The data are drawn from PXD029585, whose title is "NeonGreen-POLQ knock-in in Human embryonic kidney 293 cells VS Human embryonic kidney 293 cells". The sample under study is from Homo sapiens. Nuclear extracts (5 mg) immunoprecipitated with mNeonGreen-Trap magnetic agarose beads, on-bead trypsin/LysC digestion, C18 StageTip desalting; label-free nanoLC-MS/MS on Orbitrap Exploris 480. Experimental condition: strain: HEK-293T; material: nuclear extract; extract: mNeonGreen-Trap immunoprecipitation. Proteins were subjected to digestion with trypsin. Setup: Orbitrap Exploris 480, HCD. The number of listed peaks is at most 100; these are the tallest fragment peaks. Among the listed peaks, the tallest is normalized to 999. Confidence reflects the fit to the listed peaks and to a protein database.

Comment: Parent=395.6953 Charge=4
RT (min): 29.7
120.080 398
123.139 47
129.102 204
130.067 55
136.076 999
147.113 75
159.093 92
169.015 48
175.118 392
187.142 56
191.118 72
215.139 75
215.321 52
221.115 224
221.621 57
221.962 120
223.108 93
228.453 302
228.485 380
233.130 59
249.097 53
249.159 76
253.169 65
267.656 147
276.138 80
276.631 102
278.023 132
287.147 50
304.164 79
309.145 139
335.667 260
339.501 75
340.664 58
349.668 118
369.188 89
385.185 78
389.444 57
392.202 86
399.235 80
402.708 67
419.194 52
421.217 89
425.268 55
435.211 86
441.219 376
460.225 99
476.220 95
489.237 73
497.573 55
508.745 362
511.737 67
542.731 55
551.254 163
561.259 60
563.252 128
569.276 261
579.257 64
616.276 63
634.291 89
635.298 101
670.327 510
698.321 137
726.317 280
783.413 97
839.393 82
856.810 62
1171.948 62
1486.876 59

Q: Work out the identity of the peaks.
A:
mz,ion
175.118,y1
304.164,y2
441.219,y3
221.115,y3²⁺
569.276,y4
670.327,y5
335.667,y5²⁺
783.413,y6
392.202,y6²⁺
634.291,b6
276.138,y4-H2O²⁺
276.631,y4-NH3²⁺
508.745,y8-NH3²⁺
616.276,b6-H2O
191.118,a2
187.142,int LT-CO
215.139,int LT
120.080,immonium F
136.076,immonium Y

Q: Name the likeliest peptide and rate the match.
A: AFRDGSYLTQHER (99%)

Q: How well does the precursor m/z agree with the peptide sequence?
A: The theoretical m/z is 395.6958, which gives an error of -1.1 ppm.

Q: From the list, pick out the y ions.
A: y1, y2, y3, y4, y5 and y6.